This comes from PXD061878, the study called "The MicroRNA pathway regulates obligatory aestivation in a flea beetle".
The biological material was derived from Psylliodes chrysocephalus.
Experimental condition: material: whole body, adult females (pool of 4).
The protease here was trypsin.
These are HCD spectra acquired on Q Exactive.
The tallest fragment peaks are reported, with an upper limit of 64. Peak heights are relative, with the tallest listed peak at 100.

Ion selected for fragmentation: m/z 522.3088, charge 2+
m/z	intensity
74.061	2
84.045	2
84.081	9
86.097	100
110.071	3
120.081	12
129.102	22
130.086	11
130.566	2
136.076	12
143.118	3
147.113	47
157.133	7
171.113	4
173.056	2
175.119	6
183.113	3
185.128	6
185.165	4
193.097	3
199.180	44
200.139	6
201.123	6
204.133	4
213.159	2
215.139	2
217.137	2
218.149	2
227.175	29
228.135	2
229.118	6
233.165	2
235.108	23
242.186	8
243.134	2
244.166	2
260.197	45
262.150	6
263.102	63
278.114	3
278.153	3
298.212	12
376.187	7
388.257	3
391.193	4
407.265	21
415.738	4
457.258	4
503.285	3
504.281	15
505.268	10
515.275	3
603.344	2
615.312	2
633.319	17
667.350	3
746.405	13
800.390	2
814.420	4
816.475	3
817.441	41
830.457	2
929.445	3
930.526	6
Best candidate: ILAIELESR - 99%
Chemical formula: C46H82N12O15
Monoisotopic mass: 1042.6023 Da
Matched intensity: 45%
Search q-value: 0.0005
From protein: DUF3456 domain-containing protein (PSYICH_LOCUS766, A0A9P0CEB2)
Neutral mass: 1042.603 Da
Fragment matches:
imm. E-H2O: 84.045
imm. L/I: 86.097
int. LA-CO: 157.133
y1: 175.119
int. LA: 185.128
a2: 199.180
int. IE-CO: 215.139
b2: 227.175
int. IE: 243.134
y2: 262.150
b3: 298.212
y3: 391.193
y8-NH3++: 457.258
y4: 504.281
y5-H2O: 615.312
y5: 633.319
y6: 746.405
y7: 817.441
y8: 930.526